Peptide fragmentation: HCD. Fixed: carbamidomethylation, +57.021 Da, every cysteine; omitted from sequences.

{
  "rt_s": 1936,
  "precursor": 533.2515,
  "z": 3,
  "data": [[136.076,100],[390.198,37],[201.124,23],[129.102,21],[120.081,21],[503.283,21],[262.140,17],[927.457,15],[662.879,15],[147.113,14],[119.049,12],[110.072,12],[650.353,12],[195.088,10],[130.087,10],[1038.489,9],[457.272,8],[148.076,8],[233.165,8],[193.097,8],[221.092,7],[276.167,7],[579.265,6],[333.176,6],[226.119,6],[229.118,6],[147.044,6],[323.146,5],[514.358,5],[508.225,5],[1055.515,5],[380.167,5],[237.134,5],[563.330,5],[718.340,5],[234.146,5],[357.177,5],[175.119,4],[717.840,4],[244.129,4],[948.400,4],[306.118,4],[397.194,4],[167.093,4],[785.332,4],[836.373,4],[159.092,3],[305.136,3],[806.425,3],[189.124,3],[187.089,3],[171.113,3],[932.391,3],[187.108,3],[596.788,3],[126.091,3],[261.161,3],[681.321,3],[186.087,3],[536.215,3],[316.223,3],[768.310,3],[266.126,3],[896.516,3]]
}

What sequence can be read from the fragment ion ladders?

Precursor (3+) at m/z 533.2515: neutral mass 1596.733 Da.

Series: y; read from: C-terminus; start: water plus a proton (19.018):
y1 147.113: +128.095 = K
y2 262.140: +115.027 = maybe D
y3 333.176: +71.036 = A
y4 390.198: +57.022 = G
y5 503.283: +113.085 = L/I
y6 650.353: +147.070 = F
y? 927.457: +277.104 = a gap, perhaps N + Y
y? 1055.515: +128.058 = Q
From the end of the y ladder to the whole peptide (MH+): 542.22 = a gap, left open

b series, N-terminal residue first, counted from a proton (1.007):
b2 221.092: +220.085 = a gap, perhaps G + Y
b? 785.332: +564.240 = a gap, left open
b? 948.400: +163.068 = Y

From b 221.092, y 1055.515 and the neutral mass: 322.14 = a gap, left open
From b 785.332, y 927.457 and the neutral mass: 114.04 = maybe N, or G + G

Sequence with mass gaps: (220.085 Da)(322.14 Da)Q(114.04 Da)YFLGA(115.027 Da)K. Leu and Ile weigh the same, so both are written L.

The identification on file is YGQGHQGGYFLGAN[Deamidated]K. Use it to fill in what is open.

220.085 = YG (calculated 220.085)
322.14 = QGH (calculated 322.139)
114.04 = GG (calculated 114.043)
115.027 = N[Deamidated] (calculated 115.027)
Whole peptide: calculated 1596.732 Da, measured 1596.733.

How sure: 99%
Ion assignments:
110.072	imm. H
120.081	imm. F
129.102	y_1-H2O
130.087	y_1-NH3
136.076	imm. Y
147.113	y_1
167.093	y_3++
171.113	internal-LG
186.087	internal-GQ
187.089	y_4-NH3++
193.097	a_2
195.088	internal-GH
221.092	b_2
233.165	internal-FL-CO
244.129	y_2-H2O
261.161	internal-FL
262.140	y_2
266.126	internal-HQ
323.146	internal-QGH
333.176	y_3
357.177	internal-LGAN[Deamidated]
380.167	internal-GQGH
390.198	y_4
503.283	y_5
596.788	y_11++
650.353	y_6
717.840	y_14++
718.340	y_14++ isotope
768.310	b_8-NH3
785.332	b_8
927.457	y_9
948.400	b_9
1038.489	y_10-NH3
1055.515	y_10